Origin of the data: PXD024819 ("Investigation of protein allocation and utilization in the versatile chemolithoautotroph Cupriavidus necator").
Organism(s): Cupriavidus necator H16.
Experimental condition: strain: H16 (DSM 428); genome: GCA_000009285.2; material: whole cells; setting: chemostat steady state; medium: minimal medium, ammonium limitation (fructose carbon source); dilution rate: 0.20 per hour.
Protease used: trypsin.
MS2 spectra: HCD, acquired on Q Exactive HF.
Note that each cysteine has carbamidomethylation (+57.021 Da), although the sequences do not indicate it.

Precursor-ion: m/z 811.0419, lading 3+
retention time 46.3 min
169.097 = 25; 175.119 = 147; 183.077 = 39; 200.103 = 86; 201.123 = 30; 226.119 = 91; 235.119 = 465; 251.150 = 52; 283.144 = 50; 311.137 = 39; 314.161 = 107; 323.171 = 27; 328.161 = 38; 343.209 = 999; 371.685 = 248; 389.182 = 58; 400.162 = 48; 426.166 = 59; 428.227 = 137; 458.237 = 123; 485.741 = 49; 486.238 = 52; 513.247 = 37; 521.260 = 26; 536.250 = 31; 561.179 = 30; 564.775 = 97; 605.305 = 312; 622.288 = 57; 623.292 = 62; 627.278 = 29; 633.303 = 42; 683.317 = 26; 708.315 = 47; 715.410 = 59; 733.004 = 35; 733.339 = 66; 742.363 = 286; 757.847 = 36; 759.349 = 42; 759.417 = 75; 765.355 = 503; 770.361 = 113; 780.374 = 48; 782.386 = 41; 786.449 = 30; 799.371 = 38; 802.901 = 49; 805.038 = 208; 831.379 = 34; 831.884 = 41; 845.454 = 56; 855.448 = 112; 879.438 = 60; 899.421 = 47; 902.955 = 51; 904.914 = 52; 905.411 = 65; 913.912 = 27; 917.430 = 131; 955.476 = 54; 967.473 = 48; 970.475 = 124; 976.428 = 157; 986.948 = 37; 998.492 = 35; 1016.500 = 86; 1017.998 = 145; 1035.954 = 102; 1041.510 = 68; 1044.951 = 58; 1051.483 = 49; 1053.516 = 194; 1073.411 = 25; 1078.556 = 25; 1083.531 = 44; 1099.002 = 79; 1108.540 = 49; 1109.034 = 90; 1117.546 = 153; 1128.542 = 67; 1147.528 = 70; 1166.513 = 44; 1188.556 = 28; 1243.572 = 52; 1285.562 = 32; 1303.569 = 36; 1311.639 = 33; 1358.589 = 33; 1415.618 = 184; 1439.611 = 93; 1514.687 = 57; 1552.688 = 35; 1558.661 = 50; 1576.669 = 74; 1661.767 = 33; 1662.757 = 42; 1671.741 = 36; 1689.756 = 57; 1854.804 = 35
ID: HPPQYFFVGDDSADLHFDPAR
Reliability: very strong, 99%
Mods: none
Molecular formula: C112H151N29O33
Monoisotopic mass: 2430.1029 Da
Precursor error: +0.4 ppm
Intensity explained: 76%
Cleavages seen: 17 of 20
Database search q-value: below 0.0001
Protein: Carbohydrate kinase (frcK, Q0K134)
Residues: 93-113
Organism: Cupriavidus necator
Stretches of unproven order: P3-Y5, P19-A20
Peaks accounted for: {"y1 +R": 175.12, "y3 +PA": 343.21, "y4 +D": 458.24, "y5 +F": 605.31, "y6 +H": 742.36, "y6 2+": 371.69, "y7 +L": 855.45, "y7 2+": 428.23, "y8 +D": 970.48, "y8 2+": 485.74, "y9 +A": 1041.51, "y9 2+": 521.26, "y10 +S": 1128.54, "y10 2+": 564.78, "y11 +D": 1243.57, "y11 2+": 622.29, "y12 +D": 1358.59, "y13 +G": 1415.62, "y13 2+": 708.32, "y14 +V": 1514.69, "y14 2+": 757.85, "y15 +F": 1661.77, "y15 2+": 831.38, "y16 2+ +F": 904.91, "y19 2+ +PQY": 1099.00, "y19 3+": 733.00, "y20 2+ +P": 1147.53, "y20 3+": 765.36, "b2 +HP": 235.12, "b5 +PQY": 623.29, "b6 +F": 770.36, "b7 +F": 917.43, "b8 +V": 1016.50, "b10 +GD": 1188.56, "b11 +D": 1303.57, "b14 +SAD": 1576.67, "b15 +L": 1689.76, "b16 2+ +H": 913.91, "b18 2+ +FD": 1044.95, "b3-H2O": 314.16, "b7-H2O": 899.42, "b8-H2O": 998.49, "b11-H2O": 1285.56, "b14-H2O": 1558.66, "b15-H2O": 1671.74, "b18-H2O 2+": 1035.95, "precursor-H2O 3+": 805.04, "internal PA": 169.10, "internal PQ": 226.12, "internal LH": 251.15, "internal YF-CO": 283.14, "internal YF": 311.14, "internal PPQ": 323.17, "internal PQY": 389.18, "internal HFD": 400.16, "internal PPQY": 486.24, "internal DLHF": 513.25, "internal PQYF": 536.25, "internal PPQYF": 633.30, "internal PQYFF": 683.32, "internal PPQYFF": 780.37, "internal PQYFFV": 782.39, "y19 3+ isotope": 733.34, "y15 2+ isotope": 831.88, "y16 2+ isotope": 905.41, "y15 isotope": 1662.76}